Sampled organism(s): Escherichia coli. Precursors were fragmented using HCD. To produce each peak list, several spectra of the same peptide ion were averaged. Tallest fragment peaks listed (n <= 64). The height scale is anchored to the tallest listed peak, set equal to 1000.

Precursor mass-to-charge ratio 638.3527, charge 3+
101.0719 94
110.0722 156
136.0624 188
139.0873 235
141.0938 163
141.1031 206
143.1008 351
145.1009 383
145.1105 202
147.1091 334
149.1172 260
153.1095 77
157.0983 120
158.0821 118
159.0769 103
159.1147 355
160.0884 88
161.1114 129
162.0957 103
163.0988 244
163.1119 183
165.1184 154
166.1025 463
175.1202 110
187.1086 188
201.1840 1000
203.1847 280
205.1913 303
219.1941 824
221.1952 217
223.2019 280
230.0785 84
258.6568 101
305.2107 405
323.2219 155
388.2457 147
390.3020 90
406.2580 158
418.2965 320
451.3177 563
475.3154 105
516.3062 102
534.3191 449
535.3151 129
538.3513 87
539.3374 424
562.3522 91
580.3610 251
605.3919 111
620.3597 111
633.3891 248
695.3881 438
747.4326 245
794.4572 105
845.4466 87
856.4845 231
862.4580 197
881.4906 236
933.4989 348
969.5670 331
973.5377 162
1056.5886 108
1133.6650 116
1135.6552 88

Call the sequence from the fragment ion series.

With a charge of 3+, the precursor at m/z 638.3527 amounts to 1912.036 Da as a neutral molecule.

Reading the y ions from the C-terminus, with water plus a proton (19.018) as the start:
y1 451.3177: +432.2999 = K(+304.21)
y2 580.3610: +129.0433 = E
y3 695.3881: +115.0271 = D
y4 794.4572: +99.0691 = V
y5 881.4906: +87.0334 = S
Gap from the last y ion to MH+: 1031.55 = a gap that this step does not resolve

For the b series, read from the N-terminus and start from a proton (1.007):
b1 406.2580: +405.2507 = T with the terminal +304.21
b2 534.3191: +128.0611 = Q
b3 633.3891: +99.0700 = V
b4 747.4326: +114.0435 = N
b5 862.4580: +115.0254 = maybe D
b6 933.4989: +71.0409 = A

Given the precursor mass, the b ion at 933.4989 and the y ion at 881.4906 break bonds that are 99.06 apart: V

What the steps support is (itraq8)-TQVN[115.0254 Da]AVSVDEK(itraq8); they leave the rest open.

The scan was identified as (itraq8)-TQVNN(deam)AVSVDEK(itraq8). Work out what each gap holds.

115.0254: N(deam), 115.027 by calculation
Peptide mass: 1912.036 Da (calculated).

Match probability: 0.95
Peak annotations:
m/z 101.0719: Imm-Q
m/z 305.2107: cleaved tag
m/z 406.2580: b1
m/z 451.3177: y1
m/z 516.3062: b2-H2O
m/z 534.3191: b2
m/z 535.3151: b2+i
m/z 562.3522: y2-H2O
m/z 580.3610: y2
m/z 605.3919: a3
m/z 633.3891: b3
m/z 695.3881: y3
m/z 747.4326: b4
m/z 794.4572: y4
m/z 862.4580: b5
m/z 881.4906: y5
m/z 933.4989: b6